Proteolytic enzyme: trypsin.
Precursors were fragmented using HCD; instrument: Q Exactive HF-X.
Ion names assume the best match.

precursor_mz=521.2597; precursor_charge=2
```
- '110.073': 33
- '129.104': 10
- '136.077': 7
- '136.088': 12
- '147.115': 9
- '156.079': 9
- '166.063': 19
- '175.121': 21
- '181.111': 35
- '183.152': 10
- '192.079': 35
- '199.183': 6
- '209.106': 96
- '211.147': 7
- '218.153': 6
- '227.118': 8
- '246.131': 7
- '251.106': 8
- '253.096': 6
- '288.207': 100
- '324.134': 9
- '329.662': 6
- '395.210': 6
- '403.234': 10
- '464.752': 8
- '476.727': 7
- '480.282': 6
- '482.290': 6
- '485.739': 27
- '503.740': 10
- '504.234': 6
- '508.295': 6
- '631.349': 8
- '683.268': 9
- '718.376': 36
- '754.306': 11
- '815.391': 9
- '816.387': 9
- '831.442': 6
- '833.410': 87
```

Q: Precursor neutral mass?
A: Computed: 1040.505 Da. Method: (m/z − 1.00728) × 2.

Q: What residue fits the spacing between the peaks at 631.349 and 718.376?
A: Between the peaks lies a gap of 87.027, matching serine (S), for which the residue mass is 87.032.

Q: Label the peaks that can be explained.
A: 175.121 y_1; 288.207 y_2; 403.234 y_3; 631.349 y_5; 718.376 y_6; 833.410 y_7; 485.739 y_8++; 209.106 b_2; 324.134 b_3; 754.306 b_7; 816.387 y_7-NH3; 181.111 a_2; 253.096 internal HN(deam); 110.073 imm. H

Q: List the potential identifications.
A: AHN(deam)SLDDLR - almost certain, 99%

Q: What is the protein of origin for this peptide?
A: YtxH domain-containing protein (KII88_01595, A0AB35FY19, Leuconostoc gelidum), residues 116 to 124; number of other genes with the same peptide: 1.

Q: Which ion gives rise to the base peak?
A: It is y_2 at m/z 288.207: the last 2 residues (LR), charge 1+.